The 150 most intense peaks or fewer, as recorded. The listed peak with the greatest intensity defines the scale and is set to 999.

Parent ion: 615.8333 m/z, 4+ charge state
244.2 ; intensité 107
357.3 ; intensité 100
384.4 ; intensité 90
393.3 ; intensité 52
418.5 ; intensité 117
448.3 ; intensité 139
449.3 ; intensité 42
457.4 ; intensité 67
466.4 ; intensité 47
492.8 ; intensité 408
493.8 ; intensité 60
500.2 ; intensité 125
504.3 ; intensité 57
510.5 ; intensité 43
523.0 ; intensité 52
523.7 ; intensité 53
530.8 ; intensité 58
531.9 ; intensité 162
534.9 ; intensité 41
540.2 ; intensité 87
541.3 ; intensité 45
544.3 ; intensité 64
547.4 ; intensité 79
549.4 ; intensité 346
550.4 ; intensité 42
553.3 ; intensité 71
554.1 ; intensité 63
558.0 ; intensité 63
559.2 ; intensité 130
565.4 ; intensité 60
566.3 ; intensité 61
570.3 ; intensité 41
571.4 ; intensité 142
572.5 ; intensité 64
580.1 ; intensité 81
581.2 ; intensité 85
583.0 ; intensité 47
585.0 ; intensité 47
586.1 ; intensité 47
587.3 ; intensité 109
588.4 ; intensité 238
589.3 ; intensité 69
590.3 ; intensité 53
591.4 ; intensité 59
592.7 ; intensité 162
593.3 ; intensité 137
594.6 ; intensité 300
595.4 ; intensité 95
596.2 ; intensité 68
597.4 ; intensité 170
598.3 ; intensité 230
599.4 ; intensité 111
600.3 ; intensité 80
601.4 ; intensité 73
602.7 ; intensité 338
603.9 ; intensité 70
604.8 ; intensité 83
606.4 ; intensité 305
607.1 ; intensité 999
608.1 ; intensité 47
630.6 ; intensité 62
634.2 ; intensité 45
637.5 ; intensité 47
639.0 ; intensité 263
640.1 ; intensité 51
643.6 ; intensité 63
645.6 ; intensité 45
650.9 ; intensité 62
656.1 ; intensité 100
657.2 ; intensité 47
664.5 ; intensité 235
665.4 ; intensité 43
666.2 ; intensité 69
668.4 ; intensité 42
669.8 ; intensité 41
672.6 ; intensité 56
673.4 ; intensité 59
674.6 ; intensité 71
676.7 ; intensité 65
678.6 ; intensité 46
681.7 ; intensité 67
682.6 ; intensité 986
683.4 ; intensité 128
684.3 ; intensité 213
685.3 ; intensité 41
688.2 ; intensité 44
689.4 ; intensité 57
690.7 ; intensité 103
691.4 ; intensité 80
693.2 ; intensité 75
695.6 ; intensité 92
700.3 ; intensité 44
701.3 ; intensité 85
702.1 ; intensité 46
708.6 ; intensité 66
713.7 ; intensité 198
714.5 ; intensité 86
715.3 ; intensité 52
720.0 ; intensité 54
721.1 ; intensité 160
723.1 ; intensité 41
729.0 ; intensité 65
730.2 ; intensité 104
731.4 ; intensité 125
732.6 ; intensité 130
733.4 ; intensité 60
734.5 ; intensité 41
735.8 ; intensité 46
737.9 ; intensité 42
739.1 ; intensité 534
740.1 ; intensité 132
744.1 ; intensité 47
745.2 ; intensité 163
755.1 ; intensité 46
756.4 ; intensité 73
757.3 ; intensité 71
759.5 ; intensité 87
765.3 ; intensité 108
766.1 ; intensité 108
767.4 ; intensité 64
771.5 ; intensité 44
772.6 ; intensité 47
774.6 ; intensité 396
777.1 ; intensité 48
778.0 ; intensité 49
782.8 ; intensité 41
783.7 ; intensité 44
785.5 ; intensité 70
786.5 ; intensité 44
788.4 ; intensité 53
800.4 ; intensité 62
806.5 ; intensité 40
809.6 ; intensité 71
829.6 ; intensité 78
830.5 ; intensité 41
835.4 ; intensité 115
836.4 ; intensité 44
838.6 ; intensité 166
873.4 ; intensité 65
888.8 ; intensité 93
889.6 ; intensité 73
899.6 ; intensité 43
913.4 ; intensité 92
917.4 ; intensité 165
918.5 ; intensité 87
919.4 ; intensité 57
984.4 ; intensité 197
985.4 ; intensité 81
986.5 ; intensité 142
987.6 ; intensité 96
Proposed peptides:
1. IDINDLTQALSTLQVPQTPGHAK (confidence 0.99)
Modifications: none | Monoisotopic mass: 2459.3020 Da | Mass error: +0.8 ppm | Matched intensity: 28% | Source protein: Calcium-binding mitochondrial carrier protein SCaMC-2 (CGI_10017741, K1QR48) | Protein's organism: Magallana gigas | Order not shown by the fragments: I1-D5, L13-V15, P16-K23
Labelled peaks: 835.4 = y8; 588.4 = y11++; 639.0 = y12++; 682.6 = y13++; 739.1 = y14++; 774.6 = y15++; 838.6 = y16++; 571.4 = b5; 684.3 = b6; 913.4 = b8; 984.4 = b9; 549.4 = b10++; 592.7 = b11++; 492.8 = b9++ or y14+++; 572.5 = b5 13C; 685.3 = b6 13C; 836.4 = y8 13C; 985.4 = b9 13C

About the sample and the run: The sample under study is from Magallana gigas. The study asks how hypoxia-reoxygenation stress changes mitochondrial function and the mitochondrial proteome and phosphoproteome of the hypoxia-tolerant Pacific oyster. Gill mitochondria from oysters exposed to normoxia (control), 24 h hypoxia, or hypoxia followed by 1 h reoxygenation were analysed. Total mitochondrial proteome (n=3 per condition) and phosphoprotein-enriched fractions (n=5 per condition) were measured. Recorded for this sample: material: gill mitochondria; extract: phosphoprotein-enriched mitochondrial proteins. enzyme=trypsin. Fragment tolerance: 0.5 m/z.